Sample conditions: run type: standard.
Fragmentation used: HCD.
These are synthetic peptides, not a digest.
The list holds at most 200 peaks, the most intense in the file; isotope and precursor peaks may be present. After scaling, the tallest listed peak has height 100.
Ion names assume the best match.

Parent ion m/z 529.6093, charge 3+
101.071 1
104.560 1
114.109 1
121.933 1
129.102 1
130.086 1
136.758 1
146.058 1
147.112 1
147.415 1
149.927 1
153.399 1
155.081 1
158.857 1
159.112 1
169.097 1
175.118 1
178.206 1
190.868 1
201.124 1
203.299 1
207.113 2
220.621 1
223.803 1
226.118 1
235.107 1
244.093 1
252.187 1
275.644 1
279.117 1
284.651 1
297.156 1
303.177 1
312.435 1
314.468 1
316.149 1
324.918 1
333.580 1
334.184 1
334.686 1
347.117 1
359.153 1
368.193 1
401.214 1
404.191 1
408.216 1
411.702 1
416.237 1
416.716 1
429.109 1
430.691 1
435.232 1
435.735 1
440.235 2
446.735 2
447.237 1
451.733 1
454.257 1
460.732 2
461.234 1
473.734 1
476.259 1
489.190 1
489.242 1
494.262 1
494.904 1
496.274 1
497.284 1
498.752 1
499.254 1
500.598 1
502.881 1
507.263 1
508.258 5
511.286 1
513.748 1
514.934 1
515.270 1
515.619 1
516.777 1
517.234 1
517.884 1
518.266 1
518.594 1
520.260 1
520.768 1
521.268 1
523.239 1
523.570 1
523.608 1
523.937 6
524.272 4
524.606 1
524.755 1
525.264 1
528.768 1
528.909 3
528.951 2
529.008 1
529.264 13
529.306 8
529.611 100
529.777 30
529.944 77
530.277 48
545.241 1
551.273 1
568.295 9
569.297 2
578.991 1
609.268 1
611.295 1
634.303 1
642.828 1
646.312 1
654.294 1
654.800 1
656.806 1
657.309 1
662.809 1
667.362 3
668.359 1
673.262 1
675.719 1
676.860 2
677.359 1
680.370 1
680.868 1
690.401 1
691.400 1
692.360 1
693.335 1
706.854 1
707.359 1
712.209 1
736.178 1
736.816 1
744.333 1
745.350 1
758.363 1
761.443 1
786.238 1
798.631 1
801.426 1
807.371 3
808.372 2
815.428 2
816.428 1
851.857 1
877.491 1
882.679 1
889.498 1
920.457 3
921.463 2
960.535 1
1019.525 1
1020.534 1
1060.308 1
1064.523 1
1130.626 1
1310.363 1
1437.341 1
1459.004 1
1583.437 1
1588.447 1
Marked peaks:
y1 +R 175.12
y2 +Q 303.18
y3 +H 440.24
y3++ 220.62
y4 +Q 568.30
y4++ 284.65
y5 +V 667.36
y5++ 334.18
y11++ 676.86
y12+++ +F 500.60
b2 +SF 235.11
b6 693.34
b7 +N 807.37
b7++ 404.19
b8 +L 920.46
b8++ 460.73
b9 +V 1019.53
b11++ +QH 642.83
b12++ +Q 706.85
y4-NH3 551.27
a2 207.11
p-H2O+++ 523.61
p-NH3+++ 523.94
p+++ 529.61
imm. Q 101.07
y5++ iso1 334.69
b8++ iso1 461.23
p-NH3+++ iso1 524.27
p-NH3+++ iso2 524.61
p+++ iso1 529.94
p+++ iso2 530.28
y4 iso1 569.30
y5 iso1 668.36
y11++ iso1 677.36
b12++ iso1 707.36
b7 iso1 808.37
b8 iso1 921.46
b9 iso1 1020.53
Sequence: SFTRNSNLVQHQR
Confidence: 99%
Formula: C66H107N25O21
Calculated monoisotopic mass: 1585.8073 Da
Explained intensity: 70%
Residues whose order the peaks leave open: T3-S6